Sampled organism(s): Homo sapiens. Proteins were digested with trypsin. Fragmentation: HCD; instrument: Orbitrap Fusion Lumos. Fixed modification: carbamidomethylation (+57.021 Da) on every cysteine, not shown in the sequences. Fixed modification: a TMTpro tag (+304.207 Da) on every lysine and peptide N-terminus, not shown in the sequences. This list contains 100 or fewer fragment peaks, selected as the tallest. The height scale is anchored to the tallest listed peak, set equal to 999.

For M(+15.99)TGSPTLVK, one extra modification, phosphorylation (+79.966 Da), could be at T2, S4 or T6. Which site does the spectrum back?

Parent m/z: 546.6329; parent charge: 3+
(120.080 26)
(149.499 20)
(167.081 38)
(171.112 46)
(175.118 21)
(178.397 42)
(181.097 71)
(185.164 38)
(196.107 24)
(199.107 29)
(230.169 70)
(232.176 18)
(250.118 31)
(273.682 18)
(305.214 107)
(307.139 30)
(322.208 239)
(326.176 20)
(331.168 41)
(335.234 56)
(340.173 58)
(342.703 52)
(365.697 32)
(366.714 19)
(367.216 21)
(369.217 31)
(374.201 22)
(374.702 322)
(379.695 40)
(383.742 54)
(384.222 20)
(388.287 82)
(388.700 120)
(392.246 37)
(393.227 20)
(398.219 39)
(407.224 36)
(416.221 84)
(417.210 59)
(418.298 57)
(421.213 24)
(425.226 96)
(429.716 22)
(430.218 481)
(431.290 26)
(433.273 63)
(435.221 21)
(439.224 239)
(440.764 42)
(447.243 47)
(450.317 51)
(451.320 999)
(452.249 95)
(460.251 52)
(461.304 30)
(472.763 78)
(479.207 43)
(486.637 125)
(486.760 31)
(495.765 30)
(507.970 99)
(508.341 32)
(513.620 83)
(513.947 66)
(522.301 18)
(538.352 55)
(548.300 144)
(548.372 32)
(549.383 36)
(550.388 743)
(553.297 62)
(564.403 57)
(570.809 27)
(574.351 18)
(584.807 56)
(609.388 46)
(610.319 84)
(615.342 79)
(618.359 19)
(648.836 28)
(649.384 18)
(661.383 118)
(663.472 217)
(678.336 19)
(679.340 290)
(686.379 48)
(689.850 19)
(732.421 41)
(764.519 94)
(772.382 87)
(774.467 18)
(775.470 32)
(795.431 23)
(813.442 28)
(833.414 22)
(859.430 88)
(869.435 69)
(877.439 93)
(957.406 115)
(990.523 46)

Result: site S4, M(+15.99)TGS(+79.97)PTLVK. Evidence: b2 at 553.297 and b3 at 610.319. Fits S4. Does not fit T2. For y5^2 at 431.290 and y4 at 764.519, S4 gives a match and placement on T6 gives none.

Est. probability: 99%
What each peak is:
mz,ion
451.320,y1
550.388,y2
663.472,y3
764.519,y4
431.290,y5^2
452.249,b1
553.297,b2
610.319,b3
679.340,b4-H3PO4
877.439,b6-H3PO4
957.406,b6-H2O
990.523,b7-H3PO4
305.214,cleaved tag